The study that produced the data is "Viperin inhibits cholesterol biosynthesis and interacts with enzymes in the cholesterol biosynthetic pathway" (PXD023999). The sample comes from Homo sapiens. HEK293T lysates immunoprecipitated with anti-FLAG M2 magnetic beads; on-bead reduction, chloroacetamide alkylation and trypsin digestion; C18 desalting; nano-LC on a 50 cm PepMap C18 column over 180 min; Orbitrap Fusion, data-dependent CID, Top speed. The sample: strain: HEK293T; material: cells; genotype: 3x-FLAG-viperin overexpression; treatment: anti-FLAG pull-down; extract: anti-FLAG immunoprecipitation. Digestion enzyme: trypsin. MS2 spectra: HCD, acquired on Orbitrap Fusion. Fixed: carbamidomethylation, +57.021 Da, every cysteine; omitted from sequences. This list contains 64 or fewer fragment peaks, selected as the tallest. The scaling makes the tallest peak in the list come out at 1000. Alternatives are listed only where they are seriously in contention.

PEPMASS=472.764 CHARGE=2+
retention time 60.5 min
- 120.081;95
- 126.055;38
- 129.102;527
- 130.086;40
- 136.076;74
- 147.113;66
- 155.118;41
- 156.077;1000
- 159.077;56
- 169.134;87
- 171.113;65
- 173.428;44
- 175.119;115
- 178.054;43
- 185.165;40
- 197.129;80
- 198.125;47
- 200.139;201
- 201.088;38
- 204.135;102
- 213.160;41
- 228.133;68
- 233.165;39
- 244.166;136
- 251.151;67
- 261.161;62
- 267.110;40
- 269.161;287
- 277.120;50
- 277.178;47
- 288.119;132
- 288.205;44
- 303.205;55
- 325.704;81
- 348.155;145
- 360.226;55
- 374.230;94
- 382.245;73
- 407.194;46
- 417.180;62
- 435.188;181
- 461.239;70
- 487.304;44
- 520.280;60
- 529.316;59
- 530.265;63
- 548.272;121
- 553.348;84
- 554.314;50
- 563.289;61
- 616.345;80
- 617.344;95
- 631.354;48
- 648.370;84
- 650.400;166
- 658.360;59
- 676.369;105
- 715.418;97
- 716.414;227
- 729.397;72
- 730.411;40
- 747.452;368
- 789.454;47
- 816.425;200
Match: KSYAGPPPK
Match probability: 90%
Share of listed intensity explained: 17%
Cleavages seen: 4 of 8
Observed mass: 943.513 Da
Assigned peaks: 129.102: y1-H2O+ | 130.086: y1-NH3+ | 136.076: immonium Y | 147.113: y1+ | 198.125: b2-H2O+ | 244.166: y2+ | 729.397: y7+ | 816.425: y8+